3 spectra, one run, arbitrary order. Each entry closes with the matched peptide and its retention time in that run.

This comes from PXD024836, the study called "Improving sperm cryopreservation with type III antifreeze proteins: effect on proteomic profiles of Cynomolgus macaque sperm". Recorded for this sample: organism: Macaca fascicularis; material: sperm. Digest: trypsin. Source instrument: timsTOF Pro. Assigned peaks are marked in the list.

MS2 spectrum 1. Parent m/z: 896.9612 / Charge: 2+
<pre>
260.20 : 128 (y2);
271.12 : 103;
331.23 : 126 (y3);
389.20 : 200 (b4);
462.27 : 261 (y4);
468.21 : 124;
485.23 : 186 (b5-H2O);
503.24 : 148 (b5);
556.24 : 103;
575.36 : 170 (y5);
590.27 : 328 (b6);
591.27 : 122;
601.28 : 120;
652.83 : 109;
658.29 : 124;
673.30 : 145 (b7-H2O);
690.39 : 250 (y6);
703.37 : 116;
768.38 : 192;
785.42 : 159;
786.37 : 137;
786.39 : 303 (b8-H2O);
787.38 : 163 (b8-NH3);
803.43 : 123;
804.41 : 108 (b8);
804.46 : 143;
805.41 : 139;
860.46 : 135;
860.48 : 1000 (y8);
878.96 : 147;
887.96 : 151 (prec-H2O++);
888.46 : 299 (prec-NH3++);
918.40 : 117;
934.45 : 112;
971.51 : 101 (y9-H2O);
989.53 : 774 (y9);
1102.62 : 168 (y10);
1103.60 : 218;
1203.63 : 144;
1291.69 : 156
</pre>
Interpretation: STLSNSTIEGIDIMAIK (confidence 0.99)
RT: 61.3 min

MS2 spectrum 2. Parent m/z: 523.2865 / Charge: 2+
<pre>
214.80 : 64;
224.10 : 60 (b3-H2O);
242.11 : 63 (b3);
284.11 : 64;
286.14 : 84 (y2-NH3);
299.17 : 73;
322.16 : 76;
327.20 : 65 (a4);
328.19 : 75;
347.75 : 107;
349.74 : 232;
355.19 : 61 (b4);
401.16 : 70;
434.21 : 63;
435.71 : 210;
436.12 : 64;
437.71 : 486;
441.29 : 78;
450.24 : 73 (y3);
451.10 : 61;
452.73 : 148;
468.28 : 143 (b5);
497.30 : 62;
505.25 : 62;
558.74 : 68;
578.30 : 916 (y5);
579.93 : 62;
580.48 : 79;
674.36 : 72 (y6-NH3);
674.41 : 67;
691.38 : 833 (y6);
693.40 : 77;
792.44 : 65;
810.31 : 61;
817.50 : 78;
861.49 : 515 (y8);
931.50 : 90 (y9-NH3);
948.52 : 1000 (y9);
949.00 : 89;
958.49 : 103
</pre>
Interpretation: PSGILGAFQR (confidence 0.99)
RT: 68.9 min

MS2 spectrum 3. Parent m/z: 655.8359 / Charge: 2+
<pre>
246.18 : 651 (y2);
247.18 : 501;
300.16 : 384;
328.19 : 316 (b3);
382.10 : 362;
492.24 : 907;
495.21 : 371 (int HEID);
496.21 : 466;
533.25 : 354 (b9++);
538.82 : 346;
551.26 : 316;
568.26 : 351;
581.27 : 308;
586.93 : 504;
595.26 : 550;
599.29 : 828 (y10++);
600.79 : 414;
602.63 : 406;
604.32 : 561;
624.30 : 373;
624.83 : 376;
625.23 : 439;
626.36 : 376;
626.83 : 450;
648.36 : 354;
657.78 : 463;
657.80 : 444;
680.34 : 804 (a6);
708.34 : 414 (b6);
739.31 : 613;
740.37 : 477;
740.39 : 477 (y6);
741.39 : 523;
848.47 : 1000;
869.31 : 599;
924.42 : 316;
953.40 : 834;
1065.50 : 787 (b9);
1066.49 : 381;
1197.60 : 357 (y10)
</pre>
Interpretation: IVDGWHEIDVK (confidence 0.95)
RT: 46.9 min